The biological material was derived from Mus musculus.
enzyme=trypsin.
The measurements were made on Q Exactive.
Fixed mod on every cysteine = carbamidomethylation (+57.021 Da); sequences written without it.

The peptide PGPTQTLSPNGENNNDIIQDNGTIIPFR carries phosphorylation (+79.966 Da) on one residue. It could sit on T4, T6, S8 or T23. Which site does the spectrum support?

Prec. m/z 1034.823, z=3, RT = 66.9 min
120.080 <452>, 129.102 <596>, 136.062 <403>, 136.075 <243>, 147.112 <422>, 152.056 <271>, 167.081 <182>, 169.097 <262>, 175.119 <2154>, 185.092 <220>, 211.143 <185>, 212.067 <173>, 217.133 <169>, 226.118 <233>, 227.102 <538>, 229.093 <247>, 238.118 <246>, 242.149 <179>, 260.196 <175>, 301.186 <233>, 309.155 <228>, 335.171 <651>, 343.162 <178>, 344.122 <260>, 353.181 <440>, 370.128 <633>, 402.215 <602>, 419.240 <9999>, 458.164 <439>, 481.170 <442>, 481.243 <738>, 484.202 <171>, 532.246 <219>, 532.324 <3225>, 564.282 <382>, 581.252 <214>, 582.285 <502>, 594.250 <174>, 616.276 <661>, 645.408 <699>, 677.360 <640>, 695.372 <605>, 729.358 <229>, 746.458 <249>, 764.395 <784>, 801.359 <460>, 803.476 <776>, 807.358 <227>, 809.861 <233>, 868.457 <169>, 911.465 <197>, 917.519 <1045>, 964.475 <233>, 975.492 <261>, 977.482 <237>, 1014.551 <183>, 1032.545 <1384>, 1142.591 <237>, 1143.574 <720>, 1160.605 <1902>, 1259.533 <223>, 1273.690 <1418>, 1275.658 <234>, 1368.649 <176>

The site is S8, and the peptide is written PGPTQTLS(ph)PNGENNNDIIQDNGTIIPFR. With the modification on S8 there is a fit to b6 at 582.285 and b7 at 695.372; with it on T6 there is not. The signal assigned to b5 at 481.243, b6 at 582.285 and b7 at 695.372 is compatible with S8 and not with T4. The modification must be on S8, not on T23, to fit y9 at 1032.545, y10 at 1160.605 and y11 at 1273.690.

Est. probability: 99%
Labelled peaks:
- F immonium, 120.080
- y1, 175.119
- internal-IP, 211.143
- internal-NN, 229.093
- internal-IQ, 242.149
- b4-H2O, 335.171
- internal-NDI, 343.162
- internal-NND, 344.122
- b4, 353.181
- y3-NH3, 402.215
- y3, 419.240
- internal-NNND, 458.164
- b5, 481.243
- y4, 532.324
- b6-H2O, 564.282
- b6, 582.285
- y5, 645.408
- b7-H2O, 677.360
- b7, 695.372
- y6, 746.458
- b8-H3PO4, 764.395
- y7, 803.476
- y8, 917.519
- b10-H3PO4, 975.492
- y9, 1032.545
- y10-H2O, 1142.591
- y10-NH3, 1143.574
- y10, 1160.605
- b12, 1259.533
- y11, 1273.690